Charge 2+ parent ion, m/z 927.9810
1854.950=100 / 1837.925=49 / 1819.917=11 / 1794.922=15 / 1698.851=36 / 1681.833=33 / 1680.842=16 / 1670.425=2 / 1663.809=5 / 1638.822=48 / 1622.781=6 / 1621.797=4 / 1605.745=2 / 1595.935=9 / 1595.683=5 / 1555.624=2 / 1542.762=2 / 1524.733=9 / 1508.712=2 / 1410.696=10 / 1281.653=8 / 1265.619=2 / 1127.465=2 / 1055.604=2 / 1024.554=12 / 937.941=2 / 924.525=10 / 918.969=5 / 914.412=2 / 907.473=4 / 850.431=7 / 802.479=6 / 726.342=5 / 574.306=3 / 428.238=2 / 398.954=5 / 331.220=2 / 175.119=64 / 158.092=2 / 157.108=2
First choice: RLQQIGVENNEENRR
Confidence in the match: 0.90
Also possible: none close
Molecular formula: C74H127N29O27
Calculated mass: 1853.9456 Da
Error: +1.0 ppm
Matched intensity: 60%
Backbone bonds with an ion: 6 of 14
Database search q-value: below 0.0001
Taxon: Schistosoma mansoni
Labelled peaks: 157.108: y(1)-H2O, 158.092: y(1)-NH3, 175.119: y(1), 331.220: y(2), 428.238: y(3)-NH3, 574.306: y(4), 914.412: y(7)-NH3, 918.969: parent-H2O^2, 924.525: b(8), 1281.653: b(11), 1410.696: b(12), 1524.733: b(13), 1663.809: b(14)-NH3, 1680.842: b(14), 1681.833: y(14)-NH3, 1698.851: y(14), 1854.950: parent

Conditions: The sample material stems from Schistosoma mansoni. Conditions of this sample: material: esophageal fragment; time: adult, 45 days after mouse infection. Proteolysis: trypsin.